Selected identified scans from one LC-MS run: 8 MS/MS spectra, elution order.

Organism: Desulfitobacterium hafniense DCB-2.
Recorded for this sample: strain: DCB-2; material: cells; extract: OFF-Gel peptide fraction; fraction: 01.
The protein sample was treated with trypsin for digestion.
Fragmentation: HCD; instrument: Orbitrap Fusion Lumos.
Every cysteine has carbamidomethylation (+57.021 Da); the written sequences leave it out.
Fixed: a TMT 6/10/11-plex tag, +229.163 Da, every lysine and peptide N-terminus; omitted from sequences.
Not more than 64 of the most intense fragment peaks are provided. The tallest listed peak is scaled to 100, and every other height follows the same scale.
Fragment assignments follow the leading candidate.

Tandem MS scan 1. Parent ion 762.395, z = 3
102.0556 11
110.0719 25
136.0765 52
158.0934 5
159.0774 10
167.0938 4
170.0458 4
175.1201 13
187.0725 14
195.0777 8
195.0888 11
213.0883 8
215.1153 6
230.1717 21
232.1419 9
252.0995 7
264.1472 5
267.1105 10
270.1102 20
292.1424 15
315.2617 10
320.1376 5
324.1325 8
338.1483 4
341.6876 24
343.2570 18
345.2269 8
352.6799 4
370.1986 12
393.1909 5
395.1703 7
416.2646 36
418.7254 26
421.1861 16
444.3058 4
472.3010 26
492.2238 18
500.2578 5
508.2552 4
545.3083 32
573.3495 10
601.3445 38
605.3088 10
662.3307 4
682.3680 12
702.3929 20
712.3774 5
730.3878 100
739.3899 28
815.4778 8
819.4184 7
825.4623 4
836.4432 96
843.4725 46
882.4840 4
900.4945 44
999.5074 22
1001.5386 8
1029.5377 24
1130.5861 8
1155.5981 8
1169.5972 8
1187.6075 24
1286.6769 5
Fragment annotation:
| m/z | ion |
|---|---|
| 175.1201 | y1 +R |
| 232.1419 | y2 +G |
| 345.2269 | y3 +L |
| 416.2646 | y4 +A |
| 545.3083 | y5 +E |
| 682.3680 | y6 +H |
| 341.6876 | y6++ |
| 739.3899 | y7 +G |
| 370.1986 | y7++ |
| 836.4432 | y8 +P |
| 418.7254 | y8++ |
| 999.5074 | y9 +Y |
| 500.2578 | y9++ |
| 1155.5981 | y11 +GV |
| 343.2570 | b1 +I |
| 472.3010 | b2 +E |
| 601.3445 | b3 +E |
| 730.3878 | b4 +E |
| 843.4725 | b5 +L |
| 900.4945 | b6 +G |
| 1029.5377 | b7 +E |
| 1130.5861 | b8 +T |
| 1187.6075 | b9 +G |
| 1286.6769 | b10 +V |
| 158.0934 | y1-NH3 |
| 215.1153 | y2-NH3 |
| 819.4184 | y8-NH3 |
| 712.3774 | b4-H2O |
| 825.4623 | b5-H2O |
| 882.4840 | b6-H2O |
| 1169.5972 | b9-H2O |
| 315.2617 | a1 |
| 444.3058 | a2 |
| 573.3495 | a3 |
| 702.3929 | a4 |
| 815.4778 | a5 |
| 1001.5386 | a7 |
| 159.0774 | internal TG |
| 167.0938 | internal GH-CO |
| 187.0725 | internal GE |
| 195.0888 | internal GH |
| 267.1105 | internal HE |
| 292.1424 | internal PGH |
| 320.1376 | internal HEA-H2O |
| 324.1325 | internal GHE |
| 338.1483 | internal HEA |
| 395.1703 | internal GHEA |
| 421.1861 | internal PGHE |
| 492.2238 | internal PGHEA |
| 605.3088 | internal PGHEAL |
| 102.0556 | immonium E |
| 110.0719 | immonium H |
| 136.0765 | immonium Y |
| 230.1717 | cleaved tag |
Proposed peptide: IEEELGETGVYPGHEALGR
Match probability: 99%

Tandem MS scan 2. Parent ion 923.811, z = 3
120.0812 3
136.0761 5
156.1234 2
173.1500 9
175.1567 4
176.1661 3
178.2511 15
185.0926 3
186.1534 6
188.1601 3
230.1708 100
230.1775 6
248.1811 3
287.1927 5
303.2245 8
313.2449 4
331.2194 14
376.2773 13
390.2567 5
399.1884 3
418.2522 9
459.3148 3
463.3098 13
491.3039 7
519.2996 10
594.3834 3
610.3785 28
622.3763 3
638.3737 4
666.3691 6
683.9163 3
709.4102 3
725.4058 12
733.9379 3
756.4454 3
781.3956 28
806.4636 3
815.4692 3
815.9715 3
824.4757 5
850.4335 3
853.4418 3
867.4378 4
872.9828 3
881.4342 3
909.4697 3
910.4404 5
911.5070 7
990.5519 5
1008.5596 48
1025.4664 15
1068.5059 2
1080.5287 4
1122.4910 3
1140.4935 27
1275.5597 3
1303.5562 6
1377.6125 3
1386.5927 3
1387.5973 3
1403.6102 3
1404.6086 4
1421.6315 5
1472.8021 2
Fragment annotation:
| m/z | ion |
|---|---|
| 376.2773 | y1 +K |
| 463.3098 | y2 +S |
| 610.3785 | y3 +F |
| 725.4058 | y4 +D |
| 824.4757 | y5 +V |
| 911.5070 | y6 +S |
| 1008.5596 | y7 +P |
| 733.9379 | y9++ +TK |
| 815.4692 | y10++ +Y |
| 872.9828 | y11++ +D |
| 331.2194 | b1 +T |
| 418.2522 | b2 +S |
| 519.2996 | b3 +T |
| 666.3691 | b4 +F |
| 781.3956 | b5 +D |
| 910.4404 | b6 +E |
| 1025.4664 | b7 +D |
| 1140.4935 | b8 +D |
| 1303.5562 | b9 +Y |
| 1404.6086 | b10 +T |
| 881.4342 | b11++ +K |
| 1080.5287 | b15++ |
| 806.4636 | y5-H2O |
| 990.5519 | y7-H2O |
| 1122.4910 | b8-H2O |
| 1386.5927 | b10-H2O |
| 303.2245 | a1 |
| 390.2567 | a2 |
| 491.3039 | a3 |
| 638.3737 | a4 |
| 1275.5597 | a9 |
| 185.0926 | internal PS |
| 399.1884 | internal PSVD |
| 459.3148 | internal TK |
| 622.3763 | internal YTK |
| 120.0812 | immonium F |
| 136.0761 | immonium Y |
| 230.1708 | cleaved tag |
| 815.9715 | y10++ isotope |
| 1387.5973 | b10-H2O isotope |
Proposed peptide: TSTFDEDDYTKPSVDFSK
Match probability: 99%

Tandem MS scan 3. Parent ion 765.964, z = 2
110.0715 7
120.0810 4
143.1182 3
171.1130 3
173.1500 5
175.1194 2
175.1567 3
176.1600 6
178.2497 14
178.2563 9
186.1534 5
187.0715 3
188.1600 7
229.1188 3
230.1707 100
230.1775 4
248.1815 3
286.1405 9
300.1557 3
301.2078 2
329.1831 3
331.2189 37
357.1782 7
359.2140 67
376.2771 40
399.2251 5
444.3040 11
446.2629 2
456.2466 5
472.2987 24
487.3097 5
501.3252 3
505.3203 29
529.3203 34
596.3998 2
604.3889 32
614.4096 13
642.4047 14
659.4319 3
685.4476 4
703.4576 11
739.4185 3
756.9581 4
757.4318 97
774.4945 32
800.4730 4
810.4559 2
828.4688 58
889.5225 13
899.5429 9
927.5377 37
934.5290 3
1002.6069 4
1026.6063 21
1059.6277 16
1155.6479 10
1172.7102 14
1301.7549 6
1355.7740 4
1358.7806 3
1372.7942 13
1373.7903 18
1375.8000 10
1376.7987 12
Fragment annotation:
| m/z | ion |
|---|---|
| 376.2771 | y1 +K |
| 505.3203 | y2 +E |
| 604.3889 | y3 +V |
| 703.4576 | y4 +V |
| 774.4945 | y5 +A |
| 889.5225 | y6 +D |
| 1002.6069 | y7 +L |
| 1059.6277 | y8 +G |
| 1172.7102 | y9 +L |
| 359.2140 | b1 +E |
| 472.2987 | b2 +L |
| 529.3203 | b3 +G |
| 642.4047 | b4 +L |
| 757.4318 | b5 +D |
| 828.4688 | b6 +A |
| 927.5377 | b7 +V |
| 1026.6063 | b8 +V |
| 1155.6479 | b9 +E |
| 487.3097 | y2-H2O |
| 685.4476 | y4-H2O |
| 739.4185 | b5-H2O |
| 810.4559 | b6-H2O |
| 331.2189 | a1 |
| 444.3040 | a2 |
| 501.3252 | a3 |
| 614.4096 | a4 |
| 800.4730 | a6 |
| 899.5429 | a7 |
| 756.9581 | p-H2O++ |
| 143.1182 | internal LG-CO |
| 171.1130 | internal LG |
| 187.0715 | internal DA |
| 229.1188 | internal LD |
| 286.1405 | internal GLD |
| 300.1557 | internal LDA |
| 357.1782 | internal GLDA |
| 399.2251 | internal LGLD |
| 230.1707 | cleaved tag |
Proposed peptide: ELGLDAVVEK
Match probability: 99%

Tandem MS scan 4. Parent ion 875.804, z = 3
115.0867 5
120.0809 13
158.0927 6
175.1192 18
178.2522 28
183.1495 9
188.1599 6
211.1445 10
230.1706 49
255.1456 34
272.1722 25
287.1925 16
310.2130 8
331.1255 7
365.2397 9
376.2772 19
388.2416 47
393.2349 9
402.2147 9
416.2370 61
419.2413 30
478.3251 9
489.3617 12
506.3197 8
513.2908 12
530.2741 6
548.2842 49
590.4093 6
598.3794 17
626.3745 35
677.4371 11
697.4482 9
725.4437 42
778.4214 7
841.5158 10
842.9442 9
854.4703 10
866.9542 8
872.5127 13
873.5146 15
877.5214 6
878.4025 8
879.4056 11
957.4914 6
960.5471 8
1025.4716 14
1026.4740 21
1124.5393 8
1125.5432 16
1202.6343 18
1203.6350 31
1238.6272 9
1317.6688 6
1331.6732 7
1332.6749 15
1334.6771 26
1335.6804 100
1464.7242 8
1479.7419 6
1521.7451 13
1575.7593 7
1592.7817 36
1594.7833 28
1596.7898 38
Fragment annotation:
| m/z | ion |
|---|---|
| 376.2772 | y1 +K |
| 489.3617 | y2 +L |
| 590.4093 | y3 +T |
| 677.4371 | y4 +S |
| 877.5214 | y6 +AE |
| 393.2349 | b1 +Y |
| 506.3197 | b2 +I |
| 287.1925 | y3-NH3++ |
| 365.2397 | a1 |
| 478.3251 | a2 |
| 854.4703 | p-CH4SO+++ |
| 230.1706 | cleaved tag |
Proposed peptide: YIM[+15.9949]LRPEEEAAAEAESTLK
Match probability: 90%

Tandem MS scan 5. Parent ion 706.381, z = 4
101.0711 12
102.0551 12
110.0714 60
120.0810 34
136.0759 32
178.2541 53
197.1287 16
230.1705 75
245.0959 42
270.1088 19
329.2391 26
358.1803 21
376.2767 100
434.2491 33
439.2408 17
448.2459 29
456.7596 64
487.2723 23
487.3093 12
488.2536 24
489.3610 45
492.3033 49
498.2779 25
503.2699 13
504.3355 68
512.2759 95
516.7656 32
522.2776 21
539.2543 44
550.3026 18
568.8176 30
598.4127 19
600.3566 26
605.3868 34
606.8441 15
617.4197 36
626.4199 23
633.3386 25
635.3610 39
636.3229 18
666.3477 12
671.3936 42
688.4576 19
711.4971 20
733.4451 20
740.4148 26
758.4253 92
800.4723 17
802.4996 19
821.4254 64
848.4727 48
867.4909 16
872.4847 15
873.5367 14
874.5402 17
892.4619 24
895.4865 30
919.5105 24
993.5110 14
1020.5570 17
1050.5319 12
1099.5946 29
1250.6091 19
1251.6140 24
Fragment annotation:
| m/z | ion |
|---|---|
| 376.2767 | y1 +K |
| 504.3355 | y2 +Q |
| 617.4197 | y3 +L |
| 688.4576 | y4 +A |
| 802.4996 | y5 +N |
| 873.5367 | y6 +A |
| 522.2776 | b2 +EY |
| 635.3610 | b3 +L |
| 821.4254 | b5 +AD |
| 892.4619 | b6 +A |
| 993.5110 | b7 +T |
| 1050.5319 | b8 +G |
| 1250.6091 | b10 +AE |
| 487.3093 | y2-NH3 |
| 600.3566 | y10-H2O++ |
| 101.0711 | immonium Q |
| 102.0551 | immonium E |
| 136.0759 | immonium Y |
| 230.1705 | cleaved tag |
| 1251.6140 | b10 isotope |
Proposed peptide: EYLADATGAEIAGNSSGLANALQK
Match probability: 99%

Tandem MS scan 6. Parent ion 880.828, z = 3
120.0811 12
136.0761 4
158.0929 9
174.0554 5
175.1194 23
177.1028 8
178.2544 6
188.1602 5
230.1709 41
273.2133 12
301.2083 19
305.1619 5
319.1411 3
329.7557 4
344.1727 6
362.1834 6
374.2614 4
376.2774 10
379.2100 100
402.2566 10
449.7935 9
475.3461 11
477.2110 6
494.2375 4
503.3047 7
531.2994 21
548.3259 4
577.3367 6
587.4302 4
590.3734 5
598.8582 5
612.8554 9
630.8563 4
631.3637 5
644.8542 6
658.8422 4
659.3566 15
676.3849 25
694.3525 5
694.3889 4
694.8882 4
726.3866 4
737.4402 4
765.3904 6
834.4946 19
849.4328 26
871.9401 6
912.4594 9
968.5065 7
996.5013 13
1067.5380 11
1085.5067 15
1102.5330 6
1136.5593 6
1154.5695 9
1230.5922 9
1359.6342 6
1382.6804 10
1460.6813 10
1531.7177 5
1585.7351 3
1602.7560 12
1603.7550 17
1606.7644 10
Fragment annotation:
| m/z | ion |
|---|---|
| 376.2774 | y1 +K |
| 475.3461 | y2 +V |
| 590.3734 | y3 +D |
| 737.4402 | y4 +F |
| 834.4946 | y5 +P |
| 587.4302 | b1 +K |
| 449.7935 | b4++ +VPD |
| 644.8542 | b8++ |
| 726.3866 | b9++ +Y |
| 120.0811 | immonium F |
| 136.0761 | immonium Y |
| 230.1709 | cleaved tag |
Proposed peptide: KVPDM[+15.9949]DGAYIEIPFDVK
Match probability: 90%

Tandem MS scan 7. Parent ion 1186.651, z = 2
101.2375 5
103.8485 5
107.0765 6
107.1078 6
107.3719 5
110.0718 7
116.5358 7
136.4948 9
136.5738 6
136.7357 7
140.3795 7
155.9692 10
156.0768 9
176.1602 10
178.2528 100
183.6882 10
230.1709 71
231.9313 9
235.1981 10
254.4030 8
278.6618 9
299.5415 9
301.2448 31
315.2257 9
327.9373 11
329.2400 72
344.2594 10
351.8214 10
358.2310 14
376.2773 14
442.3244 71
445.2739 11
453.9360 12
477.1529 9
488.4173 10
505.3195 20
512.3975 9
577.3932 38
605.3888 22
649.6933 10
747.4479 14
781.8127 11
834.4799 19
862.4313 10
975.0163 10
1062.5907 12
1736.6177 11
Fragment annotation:
| m/z | ion |
|---|---|
| 376.2773 | y1 +K |
| 505.3195 | y2 +E |
| 747.4479 | y4 +IE |
| 834.4799 | y5 +S |
| 1062.5907 | y7 +ID |
| 329.2400 | b1 +V |
| 442.3244 | b2 +L |
| 605.3888 | b3 +Y |
| 301.2448 | a1 |
| 577.3932 | a3 |
| 230.1709 | cleaved tag |
Proposed peptide: VLYPM[+15.9949]YGAGIIDSIEEK
Match probability: 99%

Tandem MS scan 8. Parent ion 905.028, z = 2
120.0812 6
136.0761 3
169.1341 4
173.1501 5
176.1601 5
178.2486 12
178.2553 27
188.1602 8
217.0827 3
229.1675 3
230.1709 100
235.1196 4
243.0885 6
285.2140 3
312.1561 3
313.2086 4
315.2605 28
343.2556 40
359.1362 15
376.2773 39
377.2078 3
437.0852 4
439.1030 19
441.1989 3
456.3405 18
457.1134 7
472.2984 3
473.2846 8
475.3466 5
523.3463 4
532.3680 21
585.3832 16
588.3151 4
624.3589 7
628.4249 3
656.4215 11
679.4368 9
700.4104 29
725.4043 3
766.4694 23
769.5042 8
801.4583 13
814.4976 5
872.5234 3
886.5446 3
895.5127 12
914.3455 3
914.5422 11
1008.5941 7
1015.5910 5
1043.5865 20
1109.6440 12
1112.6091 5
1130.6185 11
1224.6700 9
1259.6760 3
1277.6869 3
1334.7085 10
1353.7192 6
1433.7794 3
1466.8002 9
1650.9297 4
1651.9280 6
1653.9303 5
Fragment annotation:
| m/z | ion |
|---|---|
| 376.2773 | y1 +K |
| 475.3466 | y2 +V |
| 532.3680 | y3 +G |
| 679.4368 | y4 +F |
| 766.4694 | y5 +S |
| 895.5127 | y6 +E |
| 1008.5941 | y7 +L |
| 1109.6440 | y8 +T |
| 1224.6700 | y9 +D |
| 1353.7192 | y10 +E |
| 1466.8002 | y11 +L |
| 343.2556 | b1 +I |
| 456.3405 | b2 +L |
| 585.3832 | b3 +E |
| 700.4104 | b4 +D |
| 801.4583 | b5 +T |
| 914.5422 | b6 +L |
| 1043.5865 | b7 +E |
| 1130.6185 | b8 +S |
| 1277.6869 | b9 +F |
| 1334.7085 | b10 +G |
| 1433.7794 | b11 +V |
| 1112.6091 | b8-H2O |
| 1259.6760 | b9-H2O |
| 315.2605 | a1 |
| 886.5446 | a6 |
| 1015.5910 | a7 |
| 217.0827 | internal DT |
| 120.0812 | immonium F |
| 230.1709 | cleaved tag |
Proposed peptide: ILEDTLESFGVK
Match probability: 99%